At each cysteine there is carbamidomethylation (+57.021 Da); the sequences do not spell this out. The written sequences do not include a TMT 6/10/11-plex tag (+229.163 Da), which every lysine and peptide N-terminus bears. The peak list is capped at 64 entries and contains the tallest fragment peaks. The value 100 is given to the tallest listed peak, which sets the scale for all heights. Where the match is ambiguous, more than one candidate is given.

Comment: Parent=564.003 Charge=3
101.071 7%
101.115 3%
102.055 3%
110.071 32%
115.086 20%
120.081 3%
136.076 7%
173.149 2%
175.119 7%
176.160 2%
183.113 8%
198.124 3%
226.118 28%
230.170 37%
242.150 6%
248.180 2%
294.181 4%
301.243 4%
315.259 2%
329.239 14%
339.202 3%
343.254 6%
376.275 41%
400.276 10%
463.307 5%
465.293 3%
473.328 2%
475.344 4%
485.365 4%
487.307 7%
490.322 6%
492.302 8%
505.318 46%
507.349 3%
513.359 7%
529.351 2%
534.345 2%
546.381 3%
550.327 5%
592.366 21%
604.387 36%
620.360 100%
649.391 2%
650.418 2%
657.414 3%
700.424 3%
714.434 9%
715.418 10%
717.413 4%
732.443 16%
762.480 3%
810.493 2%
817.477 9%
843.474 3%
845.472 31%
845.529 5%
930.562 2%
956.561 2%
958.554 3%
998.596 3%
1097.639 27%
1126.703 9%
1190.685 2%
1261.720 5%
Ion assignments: b4 at 620.360; y2 at 505.318; y1 at 376.275; cleaved tag at 230.170; y3 at 604.387; b6 at 845.472; internal PQ at 226.118; a4 at 592.366; y4 at 732.443; b1 at 329.239; y4-17 at 715.418; a6 at 817.477; y4-18 at 714.434; b2 at 492.302; Imm-Q at 101.071; Imm-Y at 136.076; y2-18 at 487.307; internal QL at 242.150; y5 at 845.529; a1 at 301.243; b5 at 717.413; y3-17^2 at 294.181; internal PQ-28 at 198.124; internal PQL at 339.202; b7 at 958.554; Imm-E at 102.055; a7 at 930.562; y6-17 at 956.561
Ranking:
- VYGAPQLQVEK (confidence 99%)
PTMs: only the fixed ones
Elemental formula: C72[13C]8H130N16[15N]2O21
Calculated monoisotopic mass: 1688.9867 Da
Intensity explained: 69%
Backbone bonds with an ion: 9 of 10
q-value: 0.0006
Protein: Alpha-1,3-mannosyl-glycoprotein 2-beta-N-acetylglucosaminyltransferase (MGAT1, P26572)
Taxon: Homo sapiens
Residues whose order the peaks leave open: G3-A4

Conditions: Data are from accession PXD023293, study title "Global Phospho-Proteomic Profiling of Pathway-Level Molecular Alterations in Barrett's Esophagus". Source organism: Homo sapiens. Conditions of this sample: material: esophageal biopsy; multiplexed: Barrett's esophagus, paired adjacent normal and non-Barrett's control biopsies. The peptides result from digestion with trypsin. Spectra were acquired on Q Exactive HF-X. The software merged each recognised isotope cluster into one peak at charge 1.